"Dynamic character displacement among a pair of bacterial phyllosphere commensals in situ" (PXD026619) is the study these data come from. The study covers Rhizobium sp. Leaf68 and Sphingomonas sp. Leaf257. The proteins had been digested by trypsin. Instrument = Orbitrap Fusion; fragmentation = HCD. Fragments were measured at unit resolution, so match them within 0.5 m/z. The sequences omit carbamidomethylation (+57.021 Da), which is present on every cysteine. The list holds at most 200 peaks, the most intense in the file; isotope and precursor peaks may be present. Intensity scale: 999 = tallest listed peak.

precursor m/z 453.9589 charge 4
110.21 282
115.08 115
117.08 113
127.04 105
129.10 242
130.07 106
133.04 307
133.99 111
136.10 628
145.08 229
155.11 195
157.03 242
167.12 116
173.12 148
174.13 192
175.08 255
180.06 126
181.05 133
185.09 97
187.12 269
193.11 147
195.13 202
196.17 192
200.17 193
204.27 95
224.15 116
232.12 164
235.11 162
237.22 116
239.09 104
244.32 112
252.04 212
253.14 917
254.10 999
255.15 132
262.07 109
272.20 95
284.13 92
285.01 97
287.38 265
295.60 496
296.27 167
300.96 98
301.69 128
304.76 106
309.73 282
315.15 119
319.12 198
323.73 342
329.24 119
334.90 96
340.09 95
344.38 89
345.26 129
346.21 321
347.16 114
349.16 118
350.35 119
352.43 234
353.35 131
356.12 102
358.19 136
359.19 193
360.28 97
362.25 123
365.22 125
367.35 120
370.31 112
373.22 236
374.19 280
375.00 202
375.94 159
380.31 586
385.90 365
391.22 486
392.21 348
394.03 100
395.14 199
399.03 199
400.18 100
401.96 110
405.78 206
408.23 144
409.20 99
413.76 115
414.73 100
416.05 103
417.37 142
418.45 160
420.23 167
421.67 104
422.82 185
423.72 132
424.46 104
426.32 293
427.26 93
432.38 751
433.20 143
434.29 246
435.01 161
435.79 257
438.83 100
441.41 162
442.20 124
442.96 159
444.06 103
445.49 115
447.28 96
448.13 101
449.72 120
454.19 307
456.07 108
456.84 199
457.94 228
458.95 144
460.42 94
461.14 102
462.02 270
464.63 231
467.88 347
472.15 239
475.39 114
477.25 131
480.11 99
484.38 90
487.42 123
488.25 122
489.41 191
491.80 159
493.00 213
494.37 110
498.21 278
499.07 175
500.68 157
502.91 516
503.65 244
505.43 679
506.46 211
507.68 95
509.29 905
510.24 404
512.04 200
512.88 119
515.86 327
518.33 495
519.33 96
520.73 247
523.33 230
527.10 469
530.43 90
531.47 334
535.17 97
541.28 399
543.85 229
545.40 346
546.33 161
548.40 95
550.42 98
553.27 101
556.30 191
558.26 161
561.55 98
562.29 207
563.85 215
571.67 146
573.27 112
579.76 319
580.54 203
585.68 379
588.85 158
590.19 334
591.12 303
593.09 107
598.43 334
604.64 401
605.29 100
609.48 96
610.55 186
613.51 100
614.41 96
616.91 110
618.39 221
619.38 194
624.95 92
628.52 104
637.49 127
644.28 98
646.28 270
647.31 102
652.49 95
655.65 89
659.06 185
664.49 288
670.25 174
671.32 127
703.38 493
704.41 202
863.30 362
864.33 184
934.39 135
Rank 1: RPHNLCTACGHYNGR (0.99)
Precursor mass error: +0.5 ppm | Share of listed intensity explained: 25% | Cleavages seen: 13 of 14 | Protein: Large ribosomal subunit protein bL32 (rpmF, A0A147J1U7) | Order not shown by the fragments: R1-P2
Explained peaks: 110.21 imm. H, 136.10 imm. Y, 175.08 y1, 232.12 y2, 253.14 b4++, 254.10 b2, 346.21 y3, 391.22 b3, 432.38 y7++, 467.88 y8++, 505.43 b4, 506.46 b4 isotope, 509.29 y4, 510.24 y4 isotope, 518.33 y9++, 598.43 y10++, 618.39 b5, 646.28 y5, 647.31 y5 isotope, 703.38 y6, 704.41 y6 isotope, 863.30 y7, 864.33 y7 isotope, 934.39 y8